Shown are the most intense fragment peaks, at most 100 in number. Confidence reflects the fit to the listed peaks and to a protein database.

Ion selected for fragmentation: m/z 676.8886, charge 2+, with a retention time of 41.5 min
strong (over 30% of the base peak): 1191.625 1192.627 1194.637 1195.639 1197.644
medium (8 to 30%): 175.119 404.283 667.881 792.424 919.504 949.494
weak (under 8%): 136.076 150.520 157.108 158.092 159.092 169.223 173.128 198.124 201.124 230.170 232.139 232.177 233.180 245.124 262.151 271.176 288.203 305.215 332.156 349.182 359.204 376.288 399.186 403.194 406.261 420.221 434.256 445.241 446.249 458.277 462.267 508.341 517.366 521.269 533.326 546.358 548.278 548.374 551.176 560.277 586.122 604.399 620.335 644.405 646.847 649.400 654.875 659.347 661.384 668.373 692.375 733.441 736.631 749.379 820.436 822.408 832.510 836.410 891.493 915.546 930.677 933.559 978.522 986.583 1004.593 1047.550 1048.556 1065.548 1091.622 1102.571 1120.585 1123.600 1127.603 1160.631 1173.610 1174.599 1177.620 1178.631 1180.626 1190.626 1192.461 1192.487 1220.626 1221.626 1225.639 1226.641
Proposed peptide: [TMTpro]-VLSEVTASSR (prob. 99%)
Theoretical neutral mass: 1351.7632 Da | Error: -0.4 ppm | Bond coverage: 9 of 9 | Protein: Armadillo repeat-containing protein 8 (Armc8, Q9DBR3) | Protein positions: 13-22 | Taxon: Mus musculus
Identified fragments:
y1: 175.12
y9: 949.49
b1: 404.28
precursor-18(2+): 667.88
y8: 836.41
b4: 733.44
y6: 620.34
y1-17: 158.09
a1: 376.29
b5: 832.51
cleaved tag: 305.22
b2: 517.37
b6: 933.56
y3-17: 332.16
y7: 749.38
b7: 1004.59
y2-17: 245.12
y4: 420.22
y2: 262.15
y4-17: 403.19
b3: 604.40
b8: 1091.62
y5: 521.27
y1-18: 157.11
b7-18: 986.58
precursor-17(2+): 668.37
b6-18: 915.55
y3: 349.18

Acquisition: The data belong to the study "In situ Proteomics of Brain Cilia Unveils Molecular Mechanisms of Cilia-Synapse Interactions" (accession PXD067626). Organism(s): Mus musculus. Experimental condition: extract: streptavidin-enriched biotinylated proteins; fraction: fraction 5. Cleaved with trypsin. Precursors were fragmented using HCD.